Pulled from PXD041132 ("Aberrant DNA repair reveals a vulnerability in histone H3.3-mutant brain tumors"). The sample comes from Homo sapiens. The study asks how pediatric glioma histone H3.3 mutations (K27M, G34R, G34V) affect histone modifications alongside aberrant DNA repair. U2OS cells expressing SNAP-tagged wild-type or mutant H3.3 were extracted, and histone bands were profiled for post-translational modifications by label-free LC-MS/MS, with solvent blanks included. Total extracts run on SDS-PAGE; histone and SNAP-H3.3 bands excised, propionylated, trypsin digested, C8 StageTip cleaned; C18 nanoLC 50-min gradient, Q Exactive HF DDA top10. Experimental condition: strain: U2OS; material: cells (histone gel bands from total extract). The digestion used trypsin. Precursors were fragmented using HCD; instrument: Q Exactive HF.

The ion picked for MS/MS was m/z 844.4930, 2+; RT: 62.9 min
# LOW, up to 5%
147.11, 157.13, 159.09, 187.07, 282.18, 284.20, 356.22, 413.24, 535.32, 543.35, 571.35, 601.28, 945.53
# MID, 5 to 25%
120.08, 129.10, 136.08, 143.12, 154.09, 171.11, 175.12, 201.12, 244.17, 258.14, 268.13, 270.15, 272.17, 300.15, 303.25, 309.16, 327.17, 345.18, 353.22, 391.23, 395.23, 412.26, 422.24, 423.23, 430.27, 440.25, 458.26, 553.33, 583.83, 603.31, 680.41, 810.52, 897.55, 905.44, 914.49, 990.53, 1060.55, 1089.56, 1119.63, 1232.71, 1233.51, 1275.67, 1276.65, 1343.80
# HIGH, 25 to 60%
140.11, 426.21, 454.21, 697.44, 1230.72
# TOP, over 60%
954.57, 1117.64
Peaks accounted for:
mz,ion
136.08,immonium Y
143.12,a2
171.11,b2
175.12,y1
201.12,LS internal
258.14,b3
282.18,PK[Propionyl] internal
327.17,b4-H2O
345.18,b4
353.22,PK[Propionyl]A internal
430.27,a5
440.25,b5-H2O
458.26,b5
543.35,a6
553.33,b6-H2O
571.35,b6
680.41,y6-NH3
697.44,y6
810.52,y7
897.55,y8
954.57,y9
1117.64,y10
1230.72,y11
1343.80,y12
Suggested sequence: GLSSLLYGSIPK[Propionyl]AAVR, high
Mods: propionylation on K12 | Error: +2.7 ppm | Share of listed intensity explained: 58% | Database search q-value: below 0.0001 | Source protein: Tricarboxylate transport protein, mitochondrial (SLC25A1, P53007) | Observed mass: 1686.971 Da | Order taken from the database: G1-L2, P11-V15